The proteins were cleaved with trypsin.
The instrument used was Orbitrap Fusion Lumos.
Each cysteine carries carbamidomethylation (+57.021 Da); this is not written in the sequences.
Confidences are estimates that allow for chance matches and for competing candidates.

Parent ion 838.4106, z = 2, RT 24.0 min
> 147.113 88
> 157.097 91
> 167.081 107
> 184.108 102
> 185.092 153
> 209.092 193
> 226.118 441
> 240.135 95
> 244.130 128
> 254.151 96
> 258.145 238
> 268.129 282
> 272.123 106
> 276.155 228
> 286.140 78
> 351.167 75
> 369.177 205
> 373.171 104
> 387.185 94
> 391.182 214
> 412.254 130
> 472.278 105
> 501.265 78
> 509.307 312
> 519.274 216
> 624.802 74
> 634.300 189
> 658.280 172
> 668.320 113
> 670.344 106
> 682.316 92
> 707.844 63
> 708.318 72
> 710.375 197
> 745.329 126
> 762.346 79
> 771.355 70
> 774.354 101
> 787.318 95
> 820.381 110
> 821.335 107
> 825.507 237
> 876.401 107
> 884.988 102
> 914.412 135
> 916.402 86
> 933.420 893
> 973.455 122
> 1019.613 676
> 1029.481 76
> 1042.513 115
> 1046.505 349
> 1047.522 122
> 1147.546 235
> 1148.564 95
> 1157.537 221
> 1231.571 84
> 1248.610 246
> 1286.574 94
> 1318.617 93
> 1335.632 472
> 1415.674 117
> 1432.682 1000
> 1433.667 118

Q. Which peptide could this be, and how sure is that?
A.
#1 DKPSTTLGNQDKDEK | 99%

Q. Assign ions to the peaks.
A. 147.11 [y1 +K] | 276.16 [y2 +E] | 391.18 [y3 +D] | 519.27 [y4 +K] | 634.30 [y5 +D] | 876.40 [y7 +NQ] | 933.42 [y8 +G] | 1046.51 [y9 +L] | 1147.55 [y10 +T] | 1248.61 [y11 +T] | 624.80 [y11(2+)] | 1335.63 [y12 +S] | 668.32 [y12(2+)] | 1432.68 [y13 +P] | 244.13 [b2 +DK] | 1042.51 [b10] | 1157.54 [b11 +D] | 258.15 [y2-H2O] | 373.17 [y3-H2O] | 501.27 [y4-H2O] | 745.33 [y6-NH3] | 916.40 [y8-NH3] | 1029.48 [y9-NH3] | 1231.57 [y11-NH3] | 1318.62 [y12-NH3] | 1415.67 [y13-NH3] | 707.84 [y13-H2O(2+)] | 226.12 [b2-H2O] | 157.10 [internal-PS-CO] | 167.08 [internal-PS-H2O] | 185.09 [internal-PS] | 268.13 [internal-PST-H2O] | 286.14 [internal-PST] | 387.19 [internal-PSTT]

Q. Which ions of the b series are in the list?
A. b2, b10 and b11.

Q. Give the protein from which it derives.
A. Uncharacterized protein (g.31975, A0A1B6GAA7, Cuerna arida), residues 5 to 19; the same sequence is also encoded elsewhere (other genes: 1).